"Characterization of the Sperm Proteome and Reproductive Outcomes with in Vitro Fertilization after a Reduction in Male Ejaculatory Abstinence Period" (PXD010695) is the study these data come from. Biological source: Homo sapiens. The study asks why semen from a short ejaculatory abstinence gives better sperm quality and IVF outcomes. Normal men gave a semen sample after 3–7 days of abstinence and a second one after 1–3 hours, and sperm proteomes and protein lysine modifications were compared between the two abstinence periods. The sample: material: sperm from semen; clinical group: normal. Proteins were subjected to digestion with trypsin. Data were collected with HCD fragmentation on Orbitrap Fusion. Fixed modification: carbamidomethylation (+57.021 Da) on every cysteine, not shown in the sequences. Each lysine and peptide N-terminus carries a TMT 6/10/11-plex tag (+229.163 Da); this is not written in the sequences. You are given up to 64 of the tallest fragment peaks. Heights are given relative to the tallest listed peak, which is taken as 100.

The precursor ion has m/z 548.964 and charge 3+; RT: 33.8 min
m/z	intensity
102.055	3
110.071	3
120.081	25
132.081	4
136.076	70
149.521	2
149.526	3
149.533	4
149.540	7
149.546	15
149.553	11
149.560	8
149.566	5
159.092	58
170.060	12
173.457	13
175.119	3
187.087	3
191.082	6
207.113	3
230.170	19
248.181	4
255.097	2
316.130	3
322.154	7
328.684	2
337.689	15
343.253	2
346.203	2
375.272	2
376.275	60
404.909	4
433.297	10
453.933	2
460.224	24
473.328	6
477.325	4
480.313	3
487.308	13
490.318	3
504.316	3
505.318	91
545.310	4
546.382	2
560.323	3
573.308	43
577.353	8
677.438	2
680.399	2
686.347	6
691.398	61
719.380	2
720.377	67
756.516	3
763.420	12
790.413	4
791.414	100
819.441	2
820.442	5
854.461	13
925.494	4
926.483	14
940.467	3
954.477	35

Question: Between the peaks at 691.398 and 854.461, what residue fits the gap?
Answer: Spacing 163.063 -> tyrosine (Y), residue mass 163.063.

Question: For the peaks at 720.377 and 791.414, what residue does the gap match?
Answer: The gap amounts to 71.037; the matching residue is alanine (A) at residue mass 71.037.

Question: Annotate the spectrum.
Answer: immonium E (102.055), immonium F (120.081), immonium Y (136.076), immonium W (159.092), cleaved tag (230.170), int WE (316.130), y3-NH3++ (337.689), y3++ (346.203), y1+ (376.275), b2+ (460.224), y2-H2O+ (487.308), y2+ (505.318), a3+ (545.310), b3+ (573.308), y3+ (691.398), b4+ (720.377), a5+ (763.420), b5+ (791.414), y4+ (854.461), y5+ (925.494), a6+ (926.483), b6+ (954.477)

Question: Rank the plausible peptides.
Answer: {"DDLFAYWEK": "confident, 99%"}

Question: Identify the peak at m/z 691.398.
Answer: The ion observed at m/z 691.398 is y3+. It represents the last 3 residues (WEK), charge 1+.

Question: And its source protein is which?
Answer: Golgi-associated RAB2 interactor protein 4 (GARIN4, Q8IYT1), residues 161 to 169.

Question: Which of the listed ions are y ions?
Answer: y1, y2, y3, y4 and y5.

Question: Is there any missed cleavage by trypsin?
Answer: Missed sites: 0.